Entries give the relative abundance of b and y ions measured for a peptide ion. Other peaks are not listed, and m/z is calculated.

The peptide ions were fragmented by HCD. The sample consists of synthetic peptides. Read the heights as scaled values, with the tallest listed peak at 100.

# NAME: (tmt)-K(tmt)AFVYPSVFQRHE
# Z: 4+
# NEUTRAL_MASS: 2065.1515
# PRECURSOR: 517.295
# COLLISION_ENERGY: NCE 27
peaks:
148.0604 7 "y1"
285.1194 3 "y2"
285.1432 2 "y4^2+"
294.2177 2 "b1^2+"
329.7362 1 "b2^2+"
358.6774 26 "y5^2+"
403.2704 10 "b3^2+"
408.2116 7 "y6^2+"
441.2205 7 "y3"
452.8047 54 "b4^2+"
500.2540 16 "y8^2+"
534.3363 100 "b5^2+"
569.2791 25 "y4"
581.7856 1 "y9^2+"
582.8627 2 "b6^2+"
594.6871 11 "b11^3+"
626.3787 63 "b7^2+"
640.3734 15 "b12^3+"
675.9129 21 "b8^2+"
716.3475 46 "y5"
749.4471 1 "b9^2+"
815.4158 9 "y6"
902.4479 7 "y7"
999.5007 4 "y8"
$$$$

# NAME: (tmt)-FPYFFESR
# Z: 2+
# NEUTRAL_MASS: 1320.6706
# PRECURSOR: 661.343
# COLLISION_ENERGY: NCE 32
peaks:
175.1190 26 "y1"
262.1510 100 "y2"
377.2386 89 "b1"
473.2269 1 "y7^2+"
474.2914 2 "b2"
538.2620 4 "y4"
637.3547 13 "b3"
685.3304 8 "y5"
784.4232 17 "b4"
848.3937 2 "y6"
931.4915 5 "b5"
945.4465 34 "y7"
1060.5342 8 "b6"
$$$$

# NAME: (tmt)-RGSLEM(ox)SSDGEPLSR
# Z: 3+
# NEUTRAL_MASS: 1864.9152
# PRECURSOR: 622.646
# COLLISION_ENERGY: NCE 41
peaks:
175.1190 34 "y1"
193.6393 3 "b1^2+"
222.1500 3 "b2^2+"
236.6475 8 "y4^2+"
262.1510 11 "y2"
265.6660 10 "b3^2+"
322.2081 8 "b4^2+"
375.2350 8 "y3"
386.2713 3 "b1"
386.7294 59 "b5^2+"
460.2471 7 "b6^2+"
472.2878 100 "y4"
503.7631 3 "b7^2+"
530.3248 3 "b3"
547.2791 1 "b8^2+"
604.7926 9 "b9^2+"
633.3033 6 "b10^2+"
643.4089 6 "b4"
658.3519 71 "y6"
697.8246 11 "b11^2+"
746.3510 1 "b12^2+"
772.4515 18 "b5"
773.3788 21 "y7"
860.4108 24 "y8"
947.4429 19 "y9"
$$$$

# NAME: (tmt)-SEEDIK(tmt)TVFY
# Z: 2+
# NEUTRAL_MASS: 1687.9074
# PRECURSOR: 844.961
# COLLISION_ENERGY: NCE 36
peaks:
182.0812 2 "y1"
317.2022 17 "b1"
329.1496 4 "y2"
446.2448 30 "b2"
575.2874 14 "b3"
580.8318 35 "b6^2+"
622.3422 19 "y8^2+"
631.3557 52 "b7^2+"
680.8898 44 "b8^2+"
690.3144 100 "b4"
754.4241 35 "b9^2+"
803.3984 28 "b5"
886.5236 13 "y5"
999.6076 21 "y6"
1114.6345 7 "y7"
1160.6564 4 "b6"
1243.6771 9 "y8"
1372.7197 6 "y9"
$$$$

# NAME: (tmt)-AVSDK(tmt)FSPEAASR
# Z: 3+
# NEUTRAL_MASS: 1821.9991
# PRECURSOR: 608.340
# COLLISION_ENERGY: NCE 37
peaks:
175.1190 48 "y1"
262.1510 6 "y2"
301.2073 35 "b1"
315.6639 2 "y6^2+"
333.1881 5 "y3"
400.2757 21 "b2"
404.2252 47 "y4"
480.2999 25 "b5^2+"
487.3078 7 "b3"
533.2678 3 "y5"
553.8342 28 "b6^2+"
597.3502 60 "b7^2+"
602.3347 100 "b4"
611.3431 98 "y9^2+"
630.3206 29 "y6"
645.8765 2 "b8^2+"
668.8566 6 "y10^2+"
710.3978 73 "b9^2+"
712.3726 25 "y11^2+"
717.3526 19 "y7"
745.9164 41 "b10^2+"
761.9068 25 "y12^2+"
781.4349 24 "b11^2+"
824.9510 32 "b12^2+"
864.4210 14 "y8"
1106.6610 1 "b6"
1193.6930 1 "b7"
1423.7379 1 "y11"
$$$$

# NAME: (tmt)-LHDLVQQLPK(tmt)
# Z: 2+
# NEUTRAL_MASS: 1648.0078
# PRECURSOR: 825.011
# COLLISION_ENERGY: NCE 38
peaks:
343.2543 26 "b1"
376.2757 15 "y1"
404.2499 2 "b5^2+"
468.2792 5 "b6^2+"
473.3285 100 "y2"
480.3132 13 "b2"
532.3085 3 "b7^2+"
586.4125 14 "y3"
595.3401 59 "b3"
653.8876 2 "y9^2+"
708.4242 27 "b4"
714.4711 7 "y4"
807.4926 22 "b5"
842.5297 10 "y5"
935.5512 13 "b6"
941.5981 6 "y6"
1054.6823 5 "y7"
1063.6097 16 "b7"
1169.7091 3 "y8"
1176.6938 10 "b8"
1306.7681 3 "y9"
$$$$

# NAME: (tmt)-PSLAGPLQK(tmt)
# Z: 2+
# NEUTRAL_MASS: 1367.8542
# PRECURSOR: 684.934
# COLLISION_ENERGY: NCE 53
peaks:
327.2230 4 "b1"
376.2757 37 "y1"
414.2550 100 "b2"
504.3343 15 "y2"
527.3391 32 "b3"
598.3762 18 "b4"
655.3976 18 "b5"
714.4711 5 "y4"
771.4926 7 "y5"
$$$$

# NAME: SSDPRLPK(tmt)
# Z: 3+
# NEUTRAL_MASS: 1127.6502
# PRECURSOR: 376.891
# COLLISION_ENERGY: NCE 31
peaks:
175.0713 4 "b2"
237.1679 1 "y2^2+"
371.7605 1 "y4^2+"
376.2757 80 "y1"
420.2869 100 "y5^2+"
473.3285 7 "y2"
521.3163 1 "y7^2+"
586.4125 3 "y3"
$$$$

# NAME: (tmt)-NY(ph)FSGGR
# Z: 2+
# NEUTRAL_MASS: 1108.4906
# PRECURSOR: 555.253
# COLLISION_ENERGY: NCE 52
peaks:
175.1190 87 "y1"
232.1404 17 "y2"
289.1619 25 "y3"
344.2131 100 "b1"
376.1939 23 "y4"
523.2623 10 "y5"
587.2428 55 "b2"
734.3112 6 "b3"
766.2920 4 "y6"
$$$$

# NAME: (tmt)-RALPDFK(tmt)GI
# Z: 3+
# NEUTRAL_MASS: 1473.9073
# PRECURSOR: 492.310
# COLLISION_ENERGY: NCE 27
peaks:
189.1234 5 "y2"
193.6393 1 "b1^2+"
229.1579 3 "b2^2+"
285.6999 7 "b3^2+"
347.2285 1 "y4^2+"
391.7397 100 "b5^2+"
453.2683 7 "y6^2+"
465.2740 4 "b6^2+"
546.3813 8 "y3"
570.3925 2 "b3"
643.9029 6 "b7^2+"
672.4136 1 "b8^2+"
693.4497 33 "y4"
782.4722 2 "b5"
808.4766 2 "y5"
905.5294 3 "y6"
$$$$

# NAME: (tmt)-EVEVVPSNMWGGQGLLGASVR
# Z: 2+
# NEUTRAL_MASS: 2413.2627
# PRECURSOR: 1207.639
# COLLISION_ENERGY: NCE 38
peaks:
175.1190 8 "y1"
359.2128 35 "b1"
361.2194 2 "y3"
432.2565 2 "y4"
458.2812 21 "b2"
489.2780 5 "y5"
587.3238 100 "b3"
602.3621 3 "y6"
686.3922 78 "b4"
772.4676 4 "y8"
785.4606 47 "b5"
815.4119 1 "y16^2+"
957.5476 3 "y10"
1014.5691 9 "y11"
1083.5884 2 "b8"
1200.6484 7 "y12"
1214.6288 3 "b9"
1331.6888 4 "y13"
1445.7318 2 "y14"
1532.7638 3 "y15"
1629.8165 36 "y16"
1728.8850 5 "y17"
1827.9534 2 "y18"
$$$$

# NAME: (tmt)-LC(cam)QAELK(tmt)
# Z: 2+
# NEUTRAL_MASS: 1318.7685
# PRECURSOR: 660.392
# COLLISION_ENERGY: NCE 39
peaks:
343.2543 55 "b1"
376.2757 100 "y1"
489.3598 50 "y2"
503.2849 41 "b2"
618.4024 36 "y3"
631.3435 32 "b3"
689.4395 37 "y4"
702.3806 28 "b4"
817.4981 13 "y5"
831.4232 64 "b5"
944.5073 27 "b6"
977.5287 35 "y6"
$$$$

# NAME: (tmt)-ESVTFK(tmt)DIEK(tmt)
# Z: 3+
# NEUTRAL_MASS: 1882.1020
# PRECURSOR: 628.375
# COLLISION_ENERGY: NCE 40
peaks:
359.2128 64 "b1"
376.2757 73 "y1"
446.2448 57 "b2"
505.3183 45 "y2"
545.3132 41 "b3"
545.8472 9 "y5^2+"
575.8472 13 "b6^2+"
618.4024 84 "y3"
633.3607 100 "b7^2+"
646.3609 40 "b4"
669.9053 23 "y7^2+"
689.9028 11 "b8^2+"
719.4395 9 "y8^2+"
733.4293 47 "y4"
754.4241 22 "b9^2+"
762.9555 33 "y9^2+"
793.4293 18 "b5"
1237.7556 4 "y6"
1265.7142 5 "b7"
1338.8033 5 "y7"
1378.7982 1 "b8"
1507.8408 1 "b9"
$$$$